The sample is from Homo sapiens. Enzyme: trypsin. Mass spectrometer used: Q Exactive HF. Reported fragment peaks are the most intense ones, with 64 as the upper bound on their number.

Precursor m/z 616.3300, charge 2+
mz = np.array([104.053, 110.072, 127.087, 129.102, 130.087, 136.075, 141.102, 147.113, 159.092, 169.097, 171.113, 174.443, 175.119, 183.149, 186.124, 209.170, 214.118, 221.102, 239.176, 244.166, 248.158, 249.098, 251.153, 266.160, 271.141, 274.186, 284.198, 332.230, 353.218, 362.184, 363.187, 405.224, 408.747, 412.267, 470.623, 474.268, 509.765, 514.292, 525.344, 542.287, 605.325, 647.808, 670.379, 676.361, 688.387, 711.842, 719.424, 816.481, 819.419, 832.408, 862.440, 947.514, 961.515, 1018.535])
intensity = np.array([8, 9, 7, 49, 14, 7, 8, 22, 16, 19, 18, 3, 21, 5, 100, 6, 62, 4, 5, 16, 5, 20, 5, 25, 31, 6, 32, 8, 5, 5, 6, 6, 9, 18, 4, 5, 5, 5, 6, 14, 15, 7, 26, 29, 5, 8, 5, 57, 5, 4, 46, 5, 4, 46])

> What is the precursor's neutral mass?
In daltons, 1230.645, from (m/z − 1.00728) × 2.

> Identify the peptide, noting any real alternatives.
NVGVWASGEGKK, probability 0.90

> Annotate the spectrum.
129.10: y1-H2O, 130.09: y1-NH3, 147.11: y1, 159.09: W immonium, 186.12: a2, 214.12: b2, 271.14: b3, 332.23: y3, 509.77: y10++, 605.33: y6, 676.36: y7, 862.44: y8, 961.52: y9, 1018.54: y10

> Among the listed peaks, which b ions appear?
b2 and b3.